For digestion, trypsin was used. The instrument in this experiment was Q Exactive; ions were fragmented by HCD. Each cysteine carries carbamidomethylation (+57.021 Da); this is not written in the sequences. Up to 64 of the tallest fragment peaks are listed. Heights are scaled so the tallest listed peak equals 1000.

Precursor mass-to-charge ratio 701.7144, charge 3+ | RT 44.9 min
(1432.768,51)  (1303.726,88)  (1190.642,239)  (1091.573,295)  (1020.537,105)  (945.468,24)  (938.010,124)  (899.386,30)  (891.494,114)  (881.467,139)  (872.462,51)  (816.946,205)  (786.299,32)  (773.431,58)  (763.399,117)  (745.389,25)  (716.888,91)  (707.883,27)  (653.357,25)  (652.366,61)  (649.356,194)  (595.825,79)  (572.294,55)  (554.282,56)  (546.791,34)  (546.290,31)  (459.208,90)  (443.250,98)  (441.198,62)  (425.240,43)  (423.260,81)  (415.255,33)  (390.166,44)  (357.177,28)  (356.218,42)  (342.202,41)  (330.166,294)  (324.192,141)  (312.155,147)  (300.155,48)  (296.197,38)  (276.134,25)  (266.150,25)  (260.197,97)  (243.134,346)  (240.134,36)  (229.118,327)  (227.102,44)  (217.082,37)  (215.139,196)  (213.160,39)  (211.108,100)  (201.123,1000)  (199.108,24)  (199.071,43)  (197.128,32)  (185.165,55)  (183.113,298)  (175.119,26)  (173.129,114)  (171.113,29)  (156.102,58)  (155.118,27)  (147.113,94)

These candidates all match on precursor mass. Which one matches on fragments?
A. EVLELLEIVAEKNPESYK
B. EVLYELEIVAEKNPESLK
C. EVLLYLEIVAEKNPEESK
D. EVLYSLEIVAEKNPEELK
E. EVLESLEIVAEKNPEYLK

Which one? E, EVLESLEIVAEKNPEYLK.

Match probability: 0.99
Fragment matches:
147.113: y1
171.113: internal VA
185.165: internal VL-CO
199.071: internal ES-H2O
199.108: internal PE-CO
201.123: a2
211.108: b2-H2O
213.160: internal VL
215.139: internal LE-CO
217.082: internal ES
227.102: internal PE
229.118: b2
243.134: internal LE
260.197: y2
300.155: internal VAE
312.155: internal LES-H2O
324.192: b3-H2O
330.166: internal LES
342.202: b3
356.218: internal LEI
390.166: internal PEY
423.260: y3
443.250: internal LESL
459.208: internal ESLE
546.290: y9²⁺
546.791: y9²⁺ isotope
595.825: y10²⁺
649.356: y5
652.366: y11²⁺
653.357: b6-H2O
707.883: y12-H2O²⁺
716.888: y12²⁺
745.389: y6-H2O
763.399: y6
773.431: y13²⁺
816.946: y14²⁺
872.462: y15-H2O²⁺
881.467: y15²⁺
891.494: y7
938.010: y16²⁺
1020.537: y8
1091.573: y9
1190.642: y10
1303.726: y11
1432.768: y12